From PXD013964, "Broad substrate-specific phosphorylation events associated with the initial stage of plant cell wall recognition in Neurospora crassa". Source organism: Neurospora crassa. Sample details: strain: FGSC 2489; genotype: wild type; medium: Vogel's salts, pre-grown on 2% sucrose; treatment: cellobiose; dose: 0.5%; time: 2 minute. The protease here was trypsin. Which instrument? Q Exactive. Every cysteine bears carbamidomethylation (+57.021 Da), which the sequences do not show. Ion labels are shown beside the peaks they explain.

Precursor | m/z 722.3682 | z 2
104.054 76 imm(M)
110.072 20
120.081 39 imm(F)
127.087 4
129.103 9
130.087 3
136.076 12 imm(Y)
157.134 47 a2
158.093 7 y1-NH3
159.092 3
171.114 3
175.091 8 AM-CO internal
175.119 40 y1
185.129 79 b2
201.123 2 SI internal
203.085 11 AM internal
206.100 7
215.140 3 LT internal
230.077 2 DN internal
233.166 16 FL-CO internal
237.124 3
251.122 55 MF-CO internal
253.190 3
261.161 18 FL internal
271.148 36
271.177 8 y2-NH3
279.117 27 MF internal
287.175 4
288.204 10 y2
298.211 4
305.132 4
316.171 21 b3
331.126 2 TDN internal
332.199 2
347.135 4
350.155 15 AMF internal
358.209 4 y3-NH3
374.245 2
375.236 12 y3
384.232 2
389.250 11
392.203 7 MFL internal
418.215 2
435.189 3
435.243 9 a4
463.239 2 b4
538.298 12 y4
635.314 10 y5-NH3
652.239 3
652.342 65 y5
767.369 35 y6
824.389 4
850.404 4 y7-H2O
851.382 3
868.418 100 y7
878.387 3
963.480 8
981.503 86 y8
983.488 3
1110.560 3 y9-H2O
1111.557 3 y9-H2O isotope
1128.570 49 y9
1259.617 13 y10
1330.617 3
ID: LAMFLTDNYSIR
Certainty: confident, 99%
Could also be: none
Mods: none
Monoisotopic mass: 1442.7228 Da
Error: -0.6 ppm
Intensity explained: 85%
Bond coverage: 10 of 11
Protein match: lysine--tRNA ligase (NCU04020, Q1K609)
Location: 570-581
Protein's organism: Neurospora crassa